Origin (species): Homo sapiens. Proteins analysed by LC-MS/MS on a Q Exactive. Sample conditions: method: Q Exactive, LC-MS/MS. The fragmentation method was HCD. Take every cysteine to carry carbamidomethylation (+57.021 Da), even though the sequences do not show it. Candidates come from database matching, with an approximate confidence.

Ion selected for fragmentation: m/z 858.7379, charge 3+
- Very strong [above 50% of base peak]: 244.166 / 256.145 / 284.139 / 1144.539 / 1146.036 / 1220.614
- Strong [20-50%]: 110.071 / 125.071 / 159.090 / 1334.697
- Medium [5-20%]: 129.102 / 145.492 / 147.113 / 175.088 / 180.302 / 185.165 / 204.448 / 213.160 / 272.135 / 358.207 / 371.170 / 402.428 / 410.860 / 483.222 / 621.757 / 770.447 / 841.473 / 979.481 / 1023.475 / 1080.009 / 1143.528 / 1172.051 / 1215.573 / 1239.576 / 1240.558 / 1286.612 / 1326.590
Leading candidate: PWSMDENLMHISYEAGILENPK (0.90)
PTMs: none | Monoisotopic mass: 2573.1930 Da | Precursor mass error: -0.5 ppm | Intensity explained: 56% | Backbone bonds with an ion: 9 of 21 | Taxon: Homo sapiens
Fragment ions:
147.11: y1
244.17: y2
358.21: y3
770.45: y7
841.47: y8
1220.61: y11
979.48: y17++
1146.04: y20++
284.14: b2
371.17: b3
129.10: y1-H2O
256.15: a2
110.07: imm(H)
159.09: imm(W)